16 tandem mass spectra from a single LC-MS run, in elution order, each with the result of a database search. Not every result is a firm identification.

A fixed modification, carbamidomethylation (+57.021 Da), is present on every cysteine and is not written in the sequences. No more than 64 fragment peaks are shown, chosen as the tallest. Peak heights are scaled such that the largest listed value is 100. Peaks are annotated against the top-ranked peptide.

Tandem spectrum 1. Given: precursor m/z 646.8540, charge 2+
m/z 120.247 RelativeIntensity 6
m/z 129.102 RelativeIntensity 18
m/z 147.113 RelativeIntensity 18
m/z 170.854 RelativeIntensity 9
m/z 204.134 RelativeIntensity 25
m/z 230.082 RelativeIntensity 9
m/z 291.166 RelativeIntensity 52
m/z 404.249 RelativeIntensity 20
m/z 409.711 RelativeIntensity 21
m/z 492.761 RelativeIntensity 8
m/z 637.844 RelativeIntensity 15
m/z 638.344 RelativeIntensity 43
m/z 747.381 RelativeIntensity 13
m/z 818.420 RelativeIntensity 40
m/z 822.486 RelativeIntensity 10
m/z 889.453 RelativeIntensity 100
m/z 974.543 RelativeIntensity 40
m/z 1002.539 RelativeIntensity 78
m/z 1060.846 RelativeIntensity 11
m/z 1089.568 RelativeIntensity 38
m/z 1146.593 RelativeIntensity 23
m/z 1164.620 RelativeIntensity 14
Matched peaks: 147.113: y1 +K, 204.134: y2 +G, 291.166: y3 +S, 404.249: y4 +I, 747.381: b6, 818.420: b7 +A, 409.711: b7++, 889.453: b8 +A, 1002.539: b9 +I, 1089.568: b10 +S, 1146.593: b11 +G, 129.102: y1-H2O, 974.543: a9, 637.844: parent-H2O++, 638.344: parent-NH3++
What it could be:
1. NRAEYLAAISGK (99%)
Mods: none
Molecular formula: C56H93N17O18
Protein: Heptaprenyl diphosphate synthase component 2 (hepT, A0A0D8FXI8)

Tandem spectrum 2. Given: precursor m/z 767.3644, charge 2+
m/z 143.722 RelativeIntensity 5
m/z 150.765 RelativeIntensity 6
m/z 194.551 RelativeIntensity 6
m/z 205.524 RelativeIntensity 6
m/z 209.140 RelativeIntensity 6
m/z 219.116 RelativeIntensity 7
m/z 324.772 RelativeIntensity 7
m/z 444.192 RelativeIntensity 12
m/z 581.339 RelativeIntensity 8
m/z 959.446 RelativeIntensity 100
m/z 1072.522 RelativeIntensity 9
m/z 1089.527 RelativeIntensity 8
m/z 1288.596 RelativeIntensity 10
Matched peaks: 959.446: y9, 1072.522: b10, 444.192: b4-H2O, 219.116: a2
What it could be:
1. M[+15.9949]VNTIPIGETDDGR (60%)

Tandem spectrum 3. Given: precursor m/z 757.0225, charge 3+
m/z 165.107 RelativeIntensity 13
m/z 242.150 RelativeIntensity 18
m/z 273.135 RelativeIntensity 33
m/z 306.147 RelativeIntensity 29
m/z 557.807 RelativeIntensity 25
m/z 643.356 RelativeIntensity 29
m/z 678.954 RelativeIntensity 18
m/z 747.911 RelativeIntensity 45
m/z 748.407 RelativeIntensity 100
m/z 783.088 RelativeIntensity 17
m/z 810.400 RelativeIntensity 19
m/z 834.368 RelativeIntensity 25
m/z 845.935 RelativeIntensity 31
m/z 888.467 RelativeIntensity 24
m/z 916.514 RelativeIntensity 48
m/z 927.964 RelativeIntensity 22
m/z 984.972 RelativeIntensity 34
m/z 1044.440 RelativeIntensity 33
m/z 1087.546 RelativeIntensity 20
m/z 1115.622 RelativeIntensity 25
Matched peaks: 916.514: y9, 810.400: y15++, 845.935: y16++ +A, 984.972: y18++ +DY, 273.135: a2
What it could be:
1. NWDYAWSNSQTPSDSKVVGK (60%)

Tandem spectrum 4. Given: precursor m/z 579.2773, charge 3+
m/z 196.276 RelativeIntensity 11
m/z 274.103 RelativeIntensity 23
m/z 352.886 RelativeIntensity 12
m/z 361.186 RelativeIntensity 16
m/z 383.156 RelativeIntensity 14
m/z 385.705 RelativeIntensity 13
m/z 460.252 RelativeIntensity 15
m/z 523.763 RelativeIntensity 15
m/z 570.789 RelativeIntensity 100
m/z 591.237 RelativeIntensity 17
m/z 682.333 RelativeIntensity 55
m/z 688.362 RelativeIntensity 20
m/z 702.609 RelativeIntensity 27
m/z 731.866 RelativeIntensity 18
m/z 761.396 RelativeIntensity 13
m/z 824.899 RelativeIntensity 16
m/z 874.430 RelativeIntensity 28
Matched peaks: 361.186: y3 +GER, 523.763: y9++, 682.333: y12++ +AM[+15.9949]V, 731.866: y13++ +V, 824.899: y15++ +GE, 274.103: b3 +SGE, 591.237: b6 +VAM[+15.9949]
What it could be:
1. SGEVAM[+15.9949]VKDVLDDGER (90%)
Mods: oxidation on M6
Molecular formula: C70H118N20O29S
Protein: AAA ATPase forming ring-shaped complexes (mpa, A0A0D8FXC0)

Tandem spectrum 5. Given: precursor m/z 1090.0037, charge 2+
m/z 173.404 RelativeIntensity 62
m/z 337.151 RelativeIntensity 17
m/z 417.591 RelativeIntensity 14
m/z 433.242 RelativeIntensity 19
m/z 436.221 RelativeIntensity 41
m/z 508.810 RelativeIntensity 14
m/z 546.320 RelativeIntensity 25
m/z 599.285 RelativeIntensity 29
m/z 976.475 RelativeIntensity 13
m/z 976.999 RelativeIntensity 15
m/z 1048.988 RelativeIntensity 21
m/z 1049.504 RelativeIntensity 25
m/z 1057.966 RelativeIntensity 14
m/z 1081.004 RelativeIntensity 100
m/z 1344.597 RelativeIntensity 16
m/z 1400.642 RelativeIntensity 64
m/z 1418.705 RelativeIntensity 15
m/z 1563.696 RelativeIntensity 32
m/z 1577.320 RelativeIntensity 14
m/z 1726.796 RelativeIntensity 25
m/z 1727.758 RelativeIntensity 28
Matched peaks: 433.242: y4, 546.320: y5 +I, 1400.642: y13, 1563.696: y14 +Y, 1726.796: y15 +Y, 337.151: b3-NH3, 436.221: b4-NH3, 599.285: b5-NH3, 1081.004: parent-H2O++
What it could be:
1. QPQVYYGEDM[+15.9949]SGYVIANTK (90%)
Mods: oxidation on M10
Molecular formula: C96H143N23O33S
Protein: Uncharacterized protein (FEAC_18960, A0A0D8FVY4)

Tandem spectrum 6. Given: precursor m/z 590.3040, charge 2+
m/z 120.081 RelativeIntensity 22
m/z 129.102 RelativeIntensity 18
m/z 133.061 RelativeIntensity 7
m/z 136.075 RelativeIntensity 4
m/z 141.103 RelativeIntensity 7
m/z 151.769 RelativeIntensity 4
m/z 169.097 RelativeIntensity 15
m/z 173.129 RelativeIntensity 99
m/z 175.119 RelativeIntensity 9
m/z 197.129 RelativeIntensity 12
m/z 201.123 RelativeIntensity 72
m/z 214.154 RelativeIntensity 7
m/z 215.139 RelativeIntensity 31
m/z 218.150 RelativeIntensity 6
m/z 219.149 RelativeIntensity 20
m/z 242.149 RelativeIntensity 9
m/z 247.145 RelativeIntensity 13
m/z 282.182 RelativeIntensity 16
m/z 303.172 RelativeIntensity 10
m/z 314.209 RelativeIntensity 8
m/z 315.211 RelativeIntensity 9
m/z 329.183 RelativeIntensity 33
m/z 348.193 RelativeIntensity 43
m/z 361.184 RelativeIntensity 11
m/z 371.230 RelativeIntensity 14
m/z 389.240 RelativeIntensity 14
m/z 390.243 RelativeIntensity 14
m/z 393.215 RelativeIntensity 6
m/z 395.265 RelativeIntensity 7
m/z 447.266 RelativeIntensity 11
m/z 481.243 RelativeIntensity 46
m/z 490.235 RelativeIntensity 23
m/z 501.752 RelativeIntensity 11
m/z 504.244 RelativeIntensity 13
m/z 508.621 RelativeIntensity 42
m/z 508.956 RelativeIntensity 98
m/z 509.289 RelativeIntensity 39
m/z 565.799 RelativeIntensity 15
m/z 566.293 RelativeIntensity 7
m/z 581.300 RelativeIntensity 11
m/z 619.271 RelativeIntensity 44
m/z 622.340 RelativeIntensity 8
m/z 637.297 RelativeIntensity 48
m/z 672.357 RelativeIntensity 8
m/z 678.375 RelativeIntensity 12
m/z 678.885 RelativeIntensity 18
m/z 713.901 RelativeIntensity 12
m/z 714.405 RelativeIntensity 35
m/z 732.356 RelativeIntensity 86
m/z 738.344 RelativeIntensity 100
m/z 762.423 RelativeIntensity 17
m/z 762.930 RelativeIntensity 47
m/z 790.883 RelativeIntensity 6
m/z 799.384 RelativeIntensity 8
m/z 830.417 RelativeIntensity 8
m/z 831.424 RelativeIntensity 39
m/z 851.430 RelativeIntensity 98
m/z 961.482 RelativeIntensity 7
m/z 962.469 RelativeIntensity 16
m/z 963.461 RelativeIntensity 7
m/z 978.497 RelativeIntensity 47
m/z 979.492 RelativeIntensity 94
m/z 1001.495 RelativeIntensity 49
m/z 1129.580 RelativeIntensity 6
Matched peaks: 175.119: y1 +R, 361.184: y3 +AD, 637.297: y5 +FE, 738.344: y6 +T, 851.430: y7 +L, 979.492: y8 +Q, 201.123: b2 +SL, 329.183: b3 +Q, 961.482: y8-H2O, 962.469: y8-NH3, 481.243: y8-H2O++, 173.129: a2, 581.300: parent-H2O++, 197.129: int(LT-H2O), 214.154: int(LQ-CO), 215.139: int(LT), 242.149: int(LQ), 120.081: F immonium
What it could be:
1. SLQLTFEADR (99%)
Mods: none
Molecular formula: C51H82N14O18
Protein: Triosephosphate isomerase (tpiA, A0A0D8FUA2)

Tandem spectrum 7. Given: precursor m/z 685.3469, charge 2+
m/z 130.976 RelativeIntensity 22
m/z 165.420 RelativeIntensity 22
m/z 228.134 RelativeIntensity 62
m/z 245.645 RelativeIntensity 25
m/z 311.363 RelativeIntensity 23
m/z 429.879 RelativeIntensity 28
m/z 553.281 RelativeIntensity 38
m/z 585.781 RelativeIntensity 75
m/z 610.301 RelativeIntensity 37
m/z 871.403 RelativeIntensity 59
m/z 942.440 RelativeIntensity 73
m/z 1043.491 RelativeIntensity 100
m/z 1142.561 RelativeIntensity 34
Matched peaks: 553.281: y4, 610.301: y5 +G, 871.403: y7 +NF, 942.440: y8 +A, 1043.491: y9 +T, 1142.561: y10 +V, 228.134: b2 +LN
What it could be:
1. LNVTANFGSQYR (99%)
Mods: none
Molecular formula: C60H92N18O19
Protein: Orc1-like AAA ATPase domain-containing protein (FEAC_20330, A0A0D8FSQ2)

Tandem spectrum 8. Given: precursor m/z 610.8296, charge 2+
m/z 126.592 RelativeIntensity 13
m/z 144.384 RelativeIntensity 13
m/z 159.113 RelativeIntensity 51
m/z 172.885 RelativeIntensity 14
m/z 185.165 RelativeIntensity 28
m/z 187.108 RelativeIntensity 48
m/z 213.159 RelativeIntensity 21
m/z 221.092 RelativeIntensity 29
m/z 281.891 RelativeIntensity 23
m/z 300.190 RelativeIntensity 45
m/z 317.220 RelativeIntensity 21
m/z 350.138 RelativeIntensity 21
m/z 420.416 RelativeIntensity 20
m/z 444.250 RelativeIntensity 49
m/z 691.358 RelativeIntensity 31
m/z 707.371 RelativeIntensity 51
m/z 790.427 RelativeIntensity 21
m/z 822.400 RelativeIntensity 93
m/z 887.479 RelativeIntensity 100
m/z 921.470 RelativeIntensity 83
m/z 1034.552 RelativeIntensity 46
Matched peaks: 317.220: y3 +LGK, 707.371: y7, 822.400: y8 +D, 921.470: y9 +V, 1034.552: y10 +I, 187.108: b2 +SV, 300.190: b3 +I, 159.113: a2, 185.165: int(VI-CO), 213.159: int(VI)
What it could be:
1. SVIVDAGFDLGK (90%)
Mods: none
Molecular formula: C55H89N13O18
Protein: Dihydropteroate synthase (folP2, A0A0D8FU35)

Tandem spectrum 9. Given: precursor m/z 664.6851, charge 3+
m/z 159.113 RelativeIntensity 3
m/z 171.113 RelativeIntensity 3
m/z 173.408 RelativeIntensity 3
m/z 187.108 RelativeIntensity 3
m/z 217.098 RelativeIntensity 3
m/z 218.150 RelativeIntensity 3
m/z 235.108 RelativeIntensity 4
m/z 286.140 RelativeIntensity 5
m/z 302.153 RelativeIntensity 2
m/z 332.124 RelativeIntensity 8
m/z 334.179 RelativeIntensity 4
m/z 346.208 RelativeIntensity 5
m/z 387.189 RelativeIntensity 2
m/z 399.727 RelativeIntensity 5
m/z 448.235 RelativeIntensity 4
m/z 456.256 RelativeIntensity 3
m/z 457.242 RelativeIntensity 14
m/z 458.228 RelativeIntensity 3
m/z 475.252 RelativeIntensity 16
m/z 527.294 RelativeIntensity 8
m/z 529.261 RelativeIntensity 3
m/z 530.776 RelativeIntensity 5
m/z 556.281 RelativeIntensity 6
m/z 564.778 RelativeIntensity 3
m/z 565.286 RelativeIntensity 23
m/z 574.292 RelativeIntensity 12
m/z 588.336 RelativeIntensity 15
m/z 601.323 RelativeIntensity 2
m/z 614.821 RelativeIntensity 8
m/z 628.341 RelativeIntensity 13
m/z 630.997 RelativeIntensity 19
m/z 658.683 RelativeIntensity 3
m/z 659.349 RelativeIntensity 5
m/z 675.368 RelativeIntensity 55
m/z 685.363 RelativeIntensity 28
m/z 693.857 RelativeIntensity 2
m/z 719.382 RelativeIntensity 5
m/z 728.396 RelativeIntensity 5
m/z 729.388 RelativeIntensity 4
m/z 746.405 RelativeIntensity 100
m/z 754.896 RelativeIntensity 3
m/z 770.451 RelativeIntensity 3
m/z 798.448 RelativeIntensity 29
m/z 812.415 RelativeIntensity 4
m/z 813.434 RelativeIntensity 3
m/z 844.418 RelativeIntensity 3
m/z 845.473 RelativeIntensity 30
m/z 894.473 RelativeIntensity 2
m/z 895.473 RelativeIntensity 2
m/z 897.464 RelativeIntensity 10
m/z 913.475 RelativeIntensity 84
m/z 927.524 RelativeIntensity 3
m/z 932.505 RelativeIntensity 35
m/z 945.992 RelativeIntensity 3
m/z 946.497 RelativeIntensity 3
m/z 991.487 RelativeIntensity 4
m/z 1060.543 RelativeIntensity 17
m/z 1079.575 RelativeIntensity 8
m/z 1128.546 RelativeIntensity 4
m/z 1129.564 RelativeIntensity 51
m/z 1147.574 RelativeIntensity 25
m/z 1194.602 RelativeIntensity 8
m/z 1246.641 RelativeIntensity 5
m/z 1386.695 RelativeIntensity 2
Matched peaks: 218.150: y2 +AK, 346.208: y3 +Q, 475.252: y4 +E, 588.336: y5 +L, 675.368: y6 +S, 746.405: y7 +A, 845.473: y8 +V, 932.505: y9 +S, 1079.575: y10 +F, 1194.602: y11 +D, 456.256: b4, 527.294: b5 +A, 628.341: b6 +T, 685.363: b7 +G, 798.448: b8 +L, 399.727: b8++, 913.475: b9 +D, 457.242: b9++, 1060.543: b10 +F, 530.776: b10++, 1147.574: b11 +S, 574.292: b11++, 1246.641: b12 +V, 659.349: b13++ +A, 458.228: y4-NH3, 728.396: y7-H2O, 334.179: b7-H2O++, 448.235: b9-H2O++, 1129.564: b11-H2O, 565.286: b11-H2O++, 614.821: b12-H2O++, 1386.695: b14-H2O, 693.857: b14-H2O++, 770.451: a8, 658.683: parent-H2O+++, 159.113: int(SV-CO), 171.113: int(GL), 187.108: int(SV), 217.098: int(FS-H2O), 235.108: int(FS), 286.140: int(GLD), 387.189: int(TGLD)
What it could be:
1. RGLEATGLDFSVASLEQAK (99%)
Mods: none
Molecular formula: C86H142N24O30
Protein: Ubiquinone biosynthesis O-methyltransferase (ubiG2, A0A0D8FUY8)

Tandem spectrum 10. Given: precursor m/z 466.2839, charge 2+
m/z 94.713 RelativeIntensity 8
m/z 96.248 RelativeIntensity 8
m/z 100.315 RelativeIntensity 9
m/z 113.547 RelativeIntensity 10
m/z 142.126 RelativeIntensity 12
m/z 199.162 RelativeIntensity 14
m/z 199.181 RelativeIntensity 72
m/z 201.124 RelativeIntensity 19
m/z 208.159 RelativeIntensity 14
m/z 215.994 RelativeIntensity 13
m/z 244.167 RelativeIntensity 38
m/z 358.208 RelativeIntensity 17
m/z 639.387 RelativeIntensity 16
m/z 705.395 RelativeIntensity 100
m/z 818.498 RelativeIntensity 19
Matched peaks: 244.167: y2 +PK, 358.208: y3 +N, 705.395: y6 +SFL, 199.181: a2, 201.124: int(LS)
What it could be:
1. LLSFLNPK (90%)
Mods: none
Molecular formula: C45H74N10O11
Protein: peptidoglycan glycosyltransferase (mrdB, A0A0D8FYX0)

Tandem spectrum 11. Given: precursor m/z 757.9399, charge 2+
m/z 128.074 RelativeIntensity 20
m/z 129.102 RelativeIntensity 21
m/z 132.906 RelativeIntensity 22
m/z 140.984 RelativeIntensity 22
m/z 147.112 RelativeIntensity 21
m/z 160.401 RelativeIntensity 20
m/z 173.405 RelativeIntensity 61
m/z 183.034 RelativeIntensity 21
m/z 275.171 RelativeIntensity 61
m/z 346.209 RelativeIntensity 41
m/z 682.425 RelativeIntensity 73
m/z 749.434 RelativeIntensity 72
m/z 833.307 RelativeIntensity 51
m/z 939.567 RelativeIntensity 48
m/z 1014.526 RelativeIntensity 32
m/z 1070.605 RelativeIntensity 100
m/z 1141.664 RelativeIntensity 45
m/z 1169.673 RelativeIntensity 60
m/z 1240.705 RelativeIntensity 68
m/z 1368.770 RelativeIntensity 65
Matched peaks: 147.112: y1 +K, 275.171: y3 +GA, 346.209: y4 +A, 682.425: b6, 939.567: b9 +LGS, 1070.605: b10 +M, 1169.673: b11 +V, 1240.705: b12 +A, 1368.770: b14 +GA, 129.102: y1-H2O, 749.434: parent-NH3++
What it could be:
1. RLIALDLGSMVAGAK (90%)
Mods: none
Molecular formula: C66H119N19O19S
Protein: Chaperone protein ClpB (clpB, A0A0D8FVV8)

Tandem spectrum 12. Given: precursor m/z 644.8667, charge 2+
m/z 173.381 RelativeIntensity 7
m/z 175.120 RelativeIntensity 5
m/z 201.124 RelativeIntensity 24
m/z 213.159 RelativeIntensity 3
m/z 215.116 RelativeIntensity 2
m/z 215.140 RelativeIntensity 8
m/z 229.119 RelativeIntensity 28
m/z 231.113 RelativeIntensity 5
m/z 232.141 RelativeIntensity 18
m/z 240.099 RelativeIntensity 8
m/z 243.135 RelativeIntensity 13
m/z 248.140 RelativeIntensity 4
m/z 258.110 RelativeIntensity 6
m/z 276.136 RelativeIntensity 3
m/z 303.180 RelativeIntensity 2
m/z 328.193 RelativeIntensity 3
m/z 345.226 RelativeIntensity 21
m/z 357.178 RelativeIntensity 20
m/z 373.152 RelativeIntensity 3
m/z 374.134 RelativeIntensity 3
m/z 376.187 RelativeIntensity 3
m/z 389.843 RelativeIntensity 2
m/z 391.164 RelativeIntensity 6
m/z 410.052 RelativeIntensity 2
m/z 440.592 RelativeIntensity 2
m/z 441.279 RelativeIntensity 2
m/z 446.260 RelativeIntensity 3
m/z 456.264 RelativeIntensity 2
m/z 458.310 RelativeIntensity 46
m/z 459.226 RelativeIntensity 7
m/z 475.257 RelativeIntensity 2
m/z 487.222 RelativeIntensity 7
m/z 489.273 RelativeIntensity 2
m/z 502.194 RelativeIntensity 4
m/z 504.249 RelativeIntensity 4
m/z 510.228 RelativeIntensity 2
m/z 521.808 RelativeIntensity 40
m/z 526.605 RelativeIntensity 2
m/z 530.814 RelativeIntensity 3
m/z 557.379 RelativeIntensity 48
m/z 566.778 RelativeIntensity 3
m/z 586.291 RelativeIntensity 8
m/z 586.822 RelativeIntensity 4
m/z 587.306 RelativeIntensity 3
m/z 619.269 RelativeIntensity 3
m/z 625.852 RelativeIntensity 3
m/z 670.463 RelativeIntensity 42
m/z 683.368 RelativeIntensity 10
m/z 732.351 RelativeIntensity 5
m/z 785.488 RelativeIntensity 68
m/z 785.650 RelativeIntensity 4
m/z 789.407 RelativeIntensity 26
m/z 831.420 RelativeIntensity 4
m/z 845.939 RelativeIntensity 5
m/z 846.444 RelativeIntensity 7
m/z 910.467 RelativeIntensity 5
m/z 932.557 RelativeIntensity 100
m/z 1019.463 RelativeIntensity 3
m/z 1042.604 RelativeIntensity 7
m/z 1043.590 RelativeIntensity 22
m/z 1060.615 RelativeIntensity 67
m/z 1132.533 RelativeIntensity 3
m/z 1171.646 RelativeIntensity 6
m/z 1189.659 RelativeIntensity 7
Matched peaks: 175.120: y1 +R, 232.141: y2 +G, 345.226: y3 +L, 458.310: y4 +I, 557.379: y5 +V, 670.463: y6 +L, 785.488: y7 +D, 932.557: y8 +F, 1060.615: y9 +Q, 530.814: y9++, 1189.659: y10 +E, 229.119: b2 +VE, 357.178: b3 +Q, 504.249: b4 +F, 619.269: b5 +D, 732.351: b6 +L, 831.420: b7 +V, 215.116: y2-NH3, 441.279: y4-NH3, 1042.604: y9-H2O, 1043.590: y9-NH3, 521.808: y9-H2O++, 1171.646: y10-H2O, 586.822: y10-NH3++, 487.222: b4-NH3, 201.124: a2, 213.159: int(LV), 240.099: int(EQ-H2O), 248.140: int(QF-CO), 258.110: int(EQ), 276.136: int(QF), 376.187: int(FDL), 391.164: int(QFD), 475.257: int(FDLV)
What it could be:
1. VEQFDLVILGR (99%)
Mods: none
Molecular formula: C59H97N15O17
Protein: Lysine--tRNA ligase (lysS, A0A0D8FV51)

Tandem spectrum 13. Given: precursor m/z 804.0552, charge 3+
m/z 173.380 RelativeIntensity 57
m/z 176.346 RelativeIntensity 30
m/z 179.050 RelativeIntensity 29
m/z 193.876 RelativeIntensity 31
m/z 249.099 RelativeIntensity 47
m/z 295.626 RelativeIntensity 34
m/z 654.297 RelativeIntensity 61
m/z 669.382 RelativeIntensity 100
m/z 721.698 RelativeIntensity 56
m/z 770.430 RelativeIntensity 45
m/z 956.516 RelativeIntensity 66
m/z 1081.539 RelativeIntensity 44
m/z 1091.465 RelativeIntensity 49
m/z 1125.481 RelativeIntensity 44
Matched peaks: 669.382: y5, 770.430: y6 +T, 956.516: y7 +W, 1081.539: y17++, 249.099: b2 +[-17.0265]-QH, 654.297: b11++
What it could be:
1. [-17.0265]-QHPVFSHFSEQFWTPHFIR (90%)
Mods: cyclisation to pyroglutamate on the N-terminus
Molecular formula: C117H152N30O27
Protein: cAMP receptor protein (crp, A0A0D8FV56)

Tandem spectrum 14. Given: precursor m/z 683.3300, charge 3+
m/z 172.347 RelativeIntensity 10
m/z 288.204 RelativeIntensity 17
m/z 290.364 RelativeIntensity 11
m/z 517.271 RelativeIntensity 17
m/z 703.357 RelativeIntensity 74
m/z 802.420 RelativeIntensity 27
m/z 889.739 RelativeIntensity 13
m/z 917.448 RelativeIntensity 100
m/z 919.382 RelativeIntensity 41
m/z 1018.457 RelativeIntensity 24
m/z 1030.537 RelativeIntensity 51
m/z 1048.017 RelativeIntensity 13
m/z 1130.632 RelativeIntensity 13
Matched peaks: 288.204: y2 +LR, 517.271: y4 +ND, 703.357: y5 +W, 802.420: y6 +V, 917.448: y7 +D, 1030.537: y8 +I, 919.382: b9, 1018.457: b10 +V
What it could be:
1. VTMAGSDEQVIDVWNDLR (90%)
Mods: none
Molecular formula: C87H138N24O31S
Protein: Baseplate J-like protein (FEAC_09190, A0A0D8FY67)

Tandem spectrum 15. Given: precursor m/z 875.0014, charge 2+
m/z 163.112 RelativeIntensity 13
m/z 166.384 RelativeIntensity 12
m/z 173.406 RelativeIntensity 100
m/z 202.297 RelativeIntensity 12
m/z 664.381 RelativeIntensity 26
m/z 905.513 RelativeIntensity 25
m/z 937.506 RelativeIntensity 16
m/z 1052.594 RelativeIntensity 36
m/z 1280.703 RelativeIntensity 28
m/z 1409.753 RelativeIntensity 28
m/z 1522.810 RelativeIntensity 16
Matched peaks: 664.381: y6, 905.513: y8 +QL, 1052.594: y9 +F, 1280.703: y11 +DL, 1409.753: y12 +E, 1522.810: y13 +I
What it could be:
1. LLIEDLFQLGYIGVR (90%)
Mods: none
Molecular formula: C83H133N19O22
Protein: Methyltransferase domain-containing protein (FEAC_09400, A0A0D8FVC2)

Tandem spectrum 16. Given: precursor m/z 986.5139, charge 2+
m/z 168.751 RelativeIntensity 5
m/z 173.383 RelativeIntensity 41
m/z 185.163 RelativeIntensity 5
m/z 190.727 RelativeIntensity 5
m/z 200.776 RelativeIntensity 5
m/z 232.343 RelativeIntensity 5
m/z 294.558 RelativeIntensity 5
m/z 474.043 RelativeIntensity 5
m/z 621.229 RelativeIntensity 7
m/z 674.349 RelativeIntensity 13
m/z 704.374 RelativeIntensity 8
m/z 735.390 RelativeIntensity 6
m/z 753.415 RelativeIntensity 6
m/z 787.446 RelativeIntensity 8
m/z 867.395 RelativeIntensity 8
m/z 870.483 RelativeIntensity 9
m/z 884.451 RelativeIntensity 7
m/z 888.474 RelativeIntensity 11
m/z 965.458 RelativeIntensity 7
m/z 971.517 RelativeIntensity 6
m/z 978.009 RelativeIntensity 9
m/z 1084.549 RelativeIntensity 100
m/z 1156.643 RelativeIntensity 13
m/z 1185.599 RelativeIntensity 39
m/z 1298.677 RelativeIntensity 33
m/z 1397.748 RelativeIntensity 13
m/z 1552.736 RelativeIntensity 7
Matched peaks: 704.374: y8, 1084.549: y12, 1185.599: y13 +T, 1298.677: y14 +L, 1397.748: y15 +V, 674.349: b7, 787.446: b8 +L, 888.474: b9 +T, 870.483: b9-H2O, 1552.736: b17-H2O, 978.009: parent-NH3++
What it could be:
1. AFGADLVLTPGPEGMGGAIAK (90%)
Mods: none
Molecular formula: C88H142N22O27S
Protein: Cysteine synthase (cysK1, A0A0D8FRU4)

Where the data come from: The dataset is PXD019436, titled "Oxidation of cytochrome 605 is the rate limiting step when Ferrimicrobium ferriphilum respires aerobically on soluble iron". The sample derives from Ferrimicrobium acidiphilum DSM 19497. Sample conditions: strain: DSM 19497; material: cells. Cleavage enzyme: trypsin. Run on Orbitrap Fusion, fragmented with HCD.